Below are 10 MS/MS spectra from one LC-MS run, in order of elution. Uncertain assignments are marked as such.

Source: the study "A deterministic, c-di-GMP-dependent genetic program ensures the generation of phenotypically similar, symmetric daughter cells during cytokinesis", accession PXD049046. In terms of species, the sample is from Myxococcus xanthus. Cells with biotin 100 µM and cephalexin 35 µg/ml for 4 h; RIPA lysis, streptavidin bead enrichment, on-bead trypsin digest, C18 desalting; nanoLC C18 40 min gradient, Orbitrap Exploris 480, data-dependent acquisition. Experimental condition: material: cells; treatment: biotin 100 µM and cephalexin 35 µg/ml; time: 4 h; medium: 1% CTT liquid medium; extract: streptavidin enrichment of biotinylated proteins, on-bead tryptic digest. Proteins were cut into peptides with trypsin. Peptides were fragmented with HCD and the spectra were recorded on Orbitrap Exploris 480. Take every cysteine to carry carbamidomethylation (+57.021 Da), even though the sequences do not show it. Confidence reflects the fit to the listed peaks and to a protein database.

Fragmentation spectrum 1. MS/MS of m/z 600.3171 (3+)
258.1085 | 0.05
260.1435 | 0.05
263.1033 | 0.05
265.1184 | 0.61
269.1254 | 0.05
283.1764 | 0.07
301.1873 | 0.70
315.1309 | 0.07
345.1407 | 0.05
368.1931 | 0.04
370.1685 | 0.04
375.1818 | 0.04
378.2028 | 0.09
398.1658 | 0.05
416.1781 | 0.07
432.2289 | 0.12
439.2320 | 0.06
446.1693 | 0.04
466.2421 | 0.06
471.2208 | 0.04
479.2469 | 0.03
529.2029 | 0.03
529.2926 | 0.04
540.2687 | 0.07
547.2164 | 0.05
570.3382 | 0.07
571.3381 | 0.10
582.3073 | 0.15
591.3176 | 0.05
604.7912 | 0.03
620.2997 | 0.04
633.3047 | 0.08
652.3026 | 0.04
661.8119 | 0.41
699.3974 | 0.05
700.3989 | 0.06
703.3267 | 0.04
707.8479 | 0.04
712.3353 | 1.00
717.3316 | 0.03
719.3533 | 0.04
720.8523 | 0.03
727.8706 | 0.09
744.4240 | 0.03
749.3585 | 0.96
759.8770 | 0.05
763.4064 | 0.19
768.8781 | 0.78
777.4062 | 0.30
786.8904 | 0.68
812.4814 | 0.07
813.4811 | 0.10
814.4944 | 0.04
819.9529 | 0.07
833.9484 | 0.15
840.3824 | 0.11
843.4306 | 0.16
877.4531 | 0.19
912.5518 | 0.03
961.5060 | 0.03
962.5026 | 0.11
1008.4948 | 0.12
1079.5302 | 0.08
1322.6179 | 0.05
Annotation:
mz,ion
786.8904,y17^2
777.4062,b16^2
843.4306,y18^2
833.9484,b17^2
727.8706,b15^2
591.3176,b12^2
719.3533,b15-17^2
707.8479,y15^2
Best hit: ILSASRPGGARDEGSVLGG (prob. 90%)
Theoretical neutral mass: 1797.9333 Da; Precursor error: -2.1 ppm; Taxon: Myxococcus xanthus; Observed mass: 1797.929 Da

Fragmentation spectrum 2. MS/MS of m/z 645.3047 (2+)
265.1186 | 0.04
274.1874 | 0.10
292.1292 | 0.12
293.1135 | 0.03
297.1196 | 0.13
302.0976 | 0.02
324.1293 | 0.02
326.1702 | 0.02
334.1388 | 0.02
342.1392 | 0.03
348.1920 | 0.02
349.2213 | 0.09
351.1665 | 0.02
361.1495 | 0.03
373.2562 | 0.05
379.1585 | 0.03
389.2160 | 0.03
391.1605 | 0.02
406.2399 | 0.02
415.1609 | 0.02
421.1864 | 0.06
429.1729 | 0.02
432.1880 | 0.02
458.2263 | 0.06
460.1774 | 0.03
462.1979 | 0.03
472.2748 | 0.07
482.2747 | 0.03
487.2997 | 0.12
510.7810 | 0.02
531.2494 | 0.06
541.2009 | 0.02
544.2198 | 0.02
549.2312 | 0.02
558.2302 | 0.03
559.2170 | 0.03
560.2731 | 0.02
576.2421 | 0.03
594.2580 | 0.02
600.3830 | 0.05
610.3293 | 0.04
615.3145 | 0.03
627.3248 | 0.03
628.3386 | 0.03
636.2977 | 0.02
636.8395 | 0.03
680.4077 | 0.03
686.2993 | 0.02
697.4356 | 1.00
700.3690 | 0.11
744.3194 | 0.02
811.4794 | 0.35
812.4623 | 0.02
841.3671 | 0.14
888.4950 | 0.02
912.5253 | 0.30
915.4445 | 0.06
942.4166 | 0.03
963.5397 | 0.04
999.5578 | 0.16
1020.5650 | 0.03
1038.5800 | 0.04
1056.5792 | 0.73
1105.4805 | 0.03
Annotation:
mz,ion
841.3671,y8
421.1864,y8^2
1105.4805,y10
615.3145,b6-18
942.4166,y9
429.1729,y4
744.3194,y7
348.1920,b3
636.2977,p-18^2
Best hit: AIYTPSIDTGDH (prob. 75%)
Observed mass: 1288.595 Da

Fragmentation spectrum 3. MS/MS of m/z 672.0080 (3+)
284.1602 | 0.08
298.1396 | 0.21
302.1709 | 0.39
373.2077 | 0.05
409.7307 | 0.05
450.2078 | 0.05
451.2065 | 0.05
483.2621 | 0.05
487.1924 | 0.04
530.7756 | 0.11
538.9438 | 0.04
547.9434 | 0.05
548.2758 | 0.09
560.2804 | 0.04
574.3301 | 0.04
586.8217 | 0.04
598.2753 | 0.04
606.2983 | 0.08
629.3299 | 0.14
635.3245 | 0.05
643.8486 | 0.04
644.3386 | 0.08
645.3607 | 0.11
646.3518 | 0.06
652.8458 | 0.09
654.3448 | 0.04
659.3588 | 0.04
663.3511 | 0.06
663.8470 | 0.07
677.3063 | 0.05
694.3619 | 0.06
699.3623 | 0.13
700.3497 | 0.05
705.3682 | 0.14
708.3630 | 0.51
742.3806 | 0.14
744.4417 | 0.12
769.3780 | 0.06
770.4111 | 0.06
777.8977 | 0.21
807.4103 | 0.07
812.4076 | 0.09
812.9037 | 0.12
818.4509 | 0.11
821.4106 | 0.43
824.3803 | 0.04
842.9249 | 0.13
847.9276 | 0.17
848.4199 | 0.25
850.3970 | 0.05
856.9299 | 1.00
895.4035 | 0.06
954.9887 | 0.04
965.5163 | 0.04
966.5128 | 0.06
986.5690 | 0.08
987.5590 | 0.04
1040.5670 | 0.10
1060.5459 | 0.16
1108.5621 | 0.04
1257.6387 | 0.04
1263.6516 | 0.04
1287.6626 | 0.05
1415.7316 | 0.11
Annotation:
mz,ion
856.9299,b17^2
708.3630,b14^2
821.4106,b16^2
302.1709,y3
848.4199,b17-17^2
298.1396,internal-PEA
847.9276,b17-18^2
705.3682,b8
699.3623,b14-18^2
842.9249,y16-17^2
812.9037,b16-17^2
818.4509,b9
1415.7316,b14
812.4076,b16-18^2
606.2983,b7
284.1602,y3-18
644.3386,b13^2
483.2621,b10^2
451.2065,internal-ANHQ
450.2078,b5
1287.6626,b13
635.3245,b13-18^2
373.2077,y4
409.7307,b9^2
954.9887,b19^2
965.5163,b10
Best hit: ASPGHGVVLFANHQPEAPVS (prob. 99%)
Theoretical neutral mass: 2013.0068 Da; Precursor error: -2.3 ppm; Taxon: Myxococcus xanthus; Observed mass: 2013.002 Da

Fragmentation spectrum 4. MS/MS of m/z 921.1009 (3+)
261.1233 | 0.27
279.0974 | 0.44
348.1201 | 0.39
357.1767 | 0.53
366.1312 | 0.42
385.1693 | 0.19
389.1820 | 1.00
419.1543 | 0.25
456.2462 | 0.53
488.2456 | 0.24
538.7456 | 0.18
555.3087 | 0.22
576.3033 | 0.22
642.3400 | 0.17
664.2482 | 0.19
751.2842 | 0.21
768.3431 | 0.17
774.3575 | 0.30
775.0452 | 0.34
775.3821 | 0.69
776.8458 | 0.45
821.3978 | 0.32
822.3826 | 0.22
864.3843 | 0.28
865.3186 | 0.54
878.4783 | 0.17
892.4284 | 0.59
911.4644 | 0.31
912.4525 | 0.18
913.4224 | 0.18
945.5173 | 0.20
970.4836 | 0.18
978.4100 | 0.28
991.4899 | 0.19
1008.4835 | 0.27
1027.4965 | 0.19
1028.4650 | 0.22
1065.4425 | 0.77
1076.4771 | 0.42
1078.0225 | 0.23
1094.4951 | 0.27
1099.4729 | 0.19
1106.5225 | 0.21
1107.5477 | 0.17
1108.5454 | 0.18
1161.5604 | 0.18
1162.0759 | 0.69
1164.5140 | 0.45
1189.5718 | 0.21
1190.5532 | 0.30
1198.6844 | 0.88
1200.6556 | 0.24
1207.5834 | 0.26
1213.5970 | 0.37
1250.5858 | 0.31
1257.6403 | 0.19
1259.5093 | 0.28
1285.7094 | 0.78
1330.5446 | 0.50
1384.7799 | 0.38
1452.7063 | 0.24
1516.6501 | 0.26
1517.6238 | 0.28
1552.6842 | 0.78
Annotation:
mz,ion
775.3821,b14-18^2
892.4284,y8
1213.5970,b10
821.3978,y7
1250.5858,y12
774.3575,y15^2
576.3033,y5
1106.5225,y10
991.4899,y9
1027.4965,b19^2
Best hit: LKFSSFCLTEPEAGSDVANMQTTAR at M+1 (prob. 90%)
Theoretical neutral mass: 2759.2895 Da; Observed mass: 2760.281 Da (M+1 peak)

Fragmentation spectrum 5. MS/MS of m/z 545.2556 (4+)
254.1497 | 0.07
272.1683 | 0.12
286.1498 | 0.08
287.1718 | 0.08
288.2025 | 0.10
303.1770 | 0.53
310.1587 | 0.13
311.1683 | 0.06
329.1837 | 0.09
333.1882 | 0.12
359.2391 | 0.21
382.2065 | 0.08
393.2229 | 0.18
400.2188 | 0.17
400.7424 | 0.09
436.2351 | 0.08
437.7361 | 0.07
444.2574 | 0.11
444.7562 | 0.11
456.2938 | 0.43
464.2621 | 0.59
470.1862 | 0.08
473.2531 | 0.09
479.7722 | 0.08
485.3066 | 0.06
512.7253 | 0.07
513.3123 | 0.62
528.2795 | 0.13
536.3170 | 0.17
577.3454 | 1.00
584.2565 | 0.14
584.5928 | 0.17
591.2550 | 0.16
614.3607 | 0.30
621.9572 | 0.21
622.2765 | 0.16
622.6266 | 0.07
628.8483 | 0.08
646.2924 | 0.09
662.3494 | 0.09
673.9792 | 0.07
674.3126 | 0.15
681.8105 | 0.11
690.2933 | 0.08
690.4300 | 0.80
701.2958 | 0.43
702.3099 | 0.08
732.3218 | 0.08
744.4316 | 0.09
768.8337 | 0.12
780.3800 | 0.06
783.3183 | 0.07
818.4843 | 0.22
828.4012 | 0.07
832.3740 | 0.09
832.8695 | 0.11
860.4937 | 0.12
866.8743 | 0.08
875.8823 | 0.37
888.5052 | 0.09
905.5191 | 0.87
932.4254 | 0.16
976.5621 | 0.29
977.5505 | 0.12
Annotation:
mz,ion
513.3123,y5
456.2938,y4
875.8823,y16^2
614.3607,y6
359.2391,y3
932.4254,y17^2
832.8695,y15^2 iso1
288.2025,y2
832.3740,y15^2
866.8743,y16-18^2
732.3218,y13^2
Best hit: GTGVISAEDAIEYGYTGPALR plus a calcium ion in place of two protons (+37.947 Da), site not determined (prob. 40%)
Observed mass: 2176.993 Da

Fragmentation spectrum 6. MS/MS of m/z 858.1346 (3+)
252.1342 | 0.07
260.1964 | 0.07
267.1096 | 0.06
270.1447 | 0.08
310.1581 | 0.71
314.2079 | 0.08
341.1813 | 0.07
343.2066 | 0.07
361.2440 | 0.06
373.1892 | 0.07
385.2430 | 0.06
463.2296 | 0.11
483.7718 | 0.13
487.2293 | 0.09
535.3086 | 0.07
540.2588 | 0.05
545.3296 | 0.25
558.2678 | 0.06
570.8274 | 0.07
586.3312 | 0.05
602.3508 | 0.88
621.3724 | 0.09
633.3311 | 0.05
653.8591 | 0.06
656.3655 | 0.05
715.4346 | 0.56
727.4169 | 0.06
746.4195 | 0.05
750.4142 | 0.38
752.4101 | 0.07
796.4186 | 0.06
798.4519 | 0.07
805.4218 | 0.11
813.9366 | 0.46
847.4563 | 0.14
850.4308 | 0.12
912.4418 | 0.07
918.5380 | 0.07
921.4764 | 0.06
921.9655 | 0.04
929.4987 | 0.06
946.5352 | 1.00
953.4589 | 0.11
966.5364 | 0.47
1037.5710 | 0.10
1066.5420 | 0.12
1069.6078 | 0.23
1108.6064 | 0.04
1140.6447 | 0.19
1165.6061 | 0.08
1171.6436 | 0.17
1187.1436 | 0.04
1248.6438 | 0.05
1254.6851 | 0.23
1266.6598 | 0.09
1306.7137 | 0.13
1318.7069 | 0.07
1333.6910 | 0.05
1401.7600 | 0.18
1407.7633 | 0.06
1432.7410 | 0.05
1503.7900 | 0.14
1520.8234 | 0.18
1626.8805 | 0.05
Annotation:
mz,ion
946.5352,b9
602.3508,y6
715.4346,y7
813.9366,y13^2
750.4142,b7
545.3296,y5
1069.6078,y8
1254.6851,y10
1140.6447,y9
1401.7600,y11
1171.6436,b11
1503.7900,b14
847.4563,b8
805.4218,y13-17^2
463.2296,internal-VHEP
487.2293,internal-PQFN
621.3724,b6
314.2079,b3
912.4418,internal-PQFNAK[Biotin]
570.8274,y9^2
1318.7069,b12
752.4101,b14^2
373.1892,internal-PQF
535.3086,y8^2
918.5380,a9
260.1964,y2
929.4987,b15^2
267.1096,internal-HE
385.2430,b4
558.2678,internal-PQFNA
361.2440,y3
540.2588,internal-NAK[Biotin]
1626.8805,y13
1432.7410,b13
586.3312,b11^2
Best hit: SLLAVHEPVPQFNAK[Biotin]LGPSTLK (prob. 90%)
Theoretical neutral mass: 2571.3883 Da; Precursor error: -2.5 ppm; Taxon: Myxococcus xanthus; Observed mass: 2571.382 Da

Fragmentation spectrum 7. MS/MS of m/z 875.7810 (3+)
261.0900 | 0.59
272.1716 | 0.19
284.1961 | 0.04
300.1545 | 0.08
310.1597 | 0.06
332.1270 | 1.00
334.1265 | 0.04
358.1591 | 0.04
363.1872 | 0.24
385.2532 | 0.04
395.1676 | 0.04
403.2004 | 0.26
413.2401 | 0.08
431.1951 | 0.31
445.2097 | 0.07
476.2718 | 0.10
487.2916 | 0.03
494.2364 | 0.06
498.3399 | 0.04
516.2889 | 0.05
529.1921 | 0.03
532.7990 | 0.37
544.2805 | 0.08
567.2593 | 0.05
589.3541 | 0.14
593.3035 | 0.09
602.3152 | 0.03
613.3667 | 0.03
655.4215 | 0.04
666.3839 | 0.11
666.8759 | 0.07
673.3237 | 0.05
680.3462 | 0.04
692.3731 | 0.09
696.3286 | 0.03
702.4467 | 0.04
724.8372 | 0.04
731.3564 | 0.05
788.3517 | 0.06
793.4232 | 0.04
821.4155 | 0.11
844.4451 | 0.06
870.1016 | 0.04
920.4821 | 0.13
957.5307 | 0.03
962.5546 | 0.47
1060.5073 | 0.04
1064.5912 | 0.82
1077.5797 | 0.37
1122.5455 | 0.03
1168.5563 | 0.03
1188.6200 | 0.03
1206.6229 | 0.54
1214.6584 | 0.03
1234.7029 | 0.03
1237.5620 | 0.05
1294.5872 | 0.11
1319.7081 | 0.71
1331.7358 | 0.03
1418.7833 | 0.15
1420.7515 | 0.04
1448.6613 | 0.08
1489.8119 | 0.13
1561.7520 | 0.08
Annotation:
mz,ion
1064.5912,y7
532.7990,y7^2
272.1716,y2
920.4821,b9
821.4155,b8
666.3839,y10^2
1294.5872,b13
692.3731,b7
593.3035,b6
1448.6613,b15
1561.7520,b16
494.2364,b5
567.2593,internal-PK[Biotin]D
1237.5620,b12
793.4232,a8
680.3462,internal-IPK[Biotin]D
395.1676,b4
870.1016,p-17^3
498.3399,y4
724.8372,b15^2
385.2532,y3
696.3286,b14^2
613.3667,y5
1122.5455,b11
1234.7029,y9
Best hit: DAAHVVVEVSDDGPGIPK[Biotin]DLLPR (prob. 90%)
Theoretical neutral mass: 2624.3268 Da; Precursor error: -2.2 ppm; Observed mass: 2624.321 Da

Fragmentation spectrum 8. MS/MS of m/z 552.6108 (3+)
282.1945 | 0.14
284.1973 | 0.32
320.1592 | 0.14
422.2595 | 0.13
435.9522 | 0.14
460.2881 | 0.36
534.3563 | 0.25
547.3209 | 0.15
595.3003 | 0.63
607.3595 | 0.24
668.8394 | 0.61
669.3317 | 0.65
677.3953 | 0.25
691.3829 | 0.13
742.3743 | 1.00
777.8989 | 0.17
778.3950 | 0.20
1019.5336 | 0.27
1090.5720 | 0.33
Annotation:
mz,ion
742.3743,y13^2
595.3003,y11^2
668.8394,y12^2
460.2881,y4
607.3595,y5
778.3950,y14^2 iso1
777.8989,y14^2
320.1592,b3
Best hit: TAFFGGEGLFFATLR with a sodium ion in place of a proton (+21.982 Da); the site is not settled (prob. 40%)
Observed mass: 1654.811 Da

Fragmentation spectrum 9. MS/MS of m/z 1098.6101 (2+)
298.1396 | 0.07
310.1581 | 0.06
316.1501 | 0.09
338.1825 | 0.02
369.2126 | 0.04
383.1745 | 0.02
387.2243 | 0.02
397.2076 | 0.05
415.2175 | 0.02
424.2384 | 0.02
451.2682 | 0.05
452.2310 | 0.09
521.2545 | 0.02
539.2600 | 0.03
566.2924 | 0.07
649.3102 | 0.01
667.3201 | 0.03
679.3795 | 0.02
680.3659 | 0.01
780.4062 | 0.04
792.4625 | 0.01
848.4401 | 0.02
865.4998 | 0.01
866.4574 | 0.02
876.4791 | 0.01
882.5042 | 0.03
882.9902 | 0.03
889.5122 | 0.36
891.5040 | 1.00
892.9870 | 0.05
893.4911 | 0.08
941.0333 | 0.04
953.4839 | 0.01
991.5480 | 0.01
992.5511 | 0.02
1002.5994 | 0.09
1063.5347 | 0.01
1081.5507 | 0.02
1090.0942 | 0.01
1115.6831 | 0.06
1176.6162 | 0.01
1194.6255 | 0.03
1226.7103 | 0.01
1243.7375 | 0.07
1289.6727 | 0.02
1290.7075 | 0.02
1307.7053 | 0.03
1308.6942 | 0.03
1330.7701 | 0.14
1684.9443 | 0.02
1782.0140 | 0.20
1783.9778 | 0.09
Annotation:
mz,ion
891.5040,y13^2
889.5122,y7
1782.0140,y13
1330.7701,y11
316.1501,b3
452.2310,internal-PK[Biotin]
1002.5994,y8
893.4911,internal-PK[Biotin]SQLL
298.1396,b3-18
566.2924,y4
1243.7375,y10
1115.6831,y9
451.2682,y3
397.2076,b4-18
780.4062,internal-PK[Biotin]SQL
941.0333,y14^2
667.3201,internal-PK[Biotin]SQ
882.9902,y13-17^2
1194.6255,b9
882.5042,y13-18^2
1307.7053,b10
1289.6727,b10-18
387.2243,a4
1684.9443,y12
679.3795,y5
848.4401,b6-18
338.1825,y2
1081.5507,b8
866.4574,b6
424.2384,internal-PK[Biotin]-28
415.2175,b4
792.4625,y6
1176.6162,b9-18
1226.7103,y10-17
953.4839,b7
1063.5347,b8-18
1090.0942,p-17^2
Best hit: IDSVPK[Biotin]SQLLPLIDLYR (prob. 90%)
Theoretical neutral mass: 2195.2024 Da; Precursor error: +1.5 ppm; Taxon: Myxococcus xanthus; Observed mass: 2195.206 Da

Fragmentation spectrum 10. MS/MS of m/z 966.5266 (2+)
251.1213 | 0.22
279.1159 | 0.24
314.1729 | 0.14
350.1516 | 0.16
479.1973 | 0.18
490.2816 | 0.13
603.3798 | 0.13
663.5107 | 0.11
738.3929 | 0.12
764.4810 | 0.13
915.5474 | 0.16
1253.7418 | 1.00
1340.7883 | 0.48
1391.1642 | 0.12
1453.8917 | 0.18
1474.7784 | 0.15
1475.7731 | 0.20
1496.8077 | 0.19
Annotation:
mz,ion
1253.7418,y11
1340.7883,y12
279.1159,b2
251.1213,a2
479.1973,b4
915.5474,y8
350.1516,b3
314.1729,internal-AEL
490.2816,y4
603.3798,y5
Best hit: FMAELSPLQQALLTIEK (prob. 99%)
Theoretical neutral mass: 1931.0438 Da; Precursor error: -2.7 ppm; Taxon: Myxococcus xanthus; Observed mass: 1931.039 Da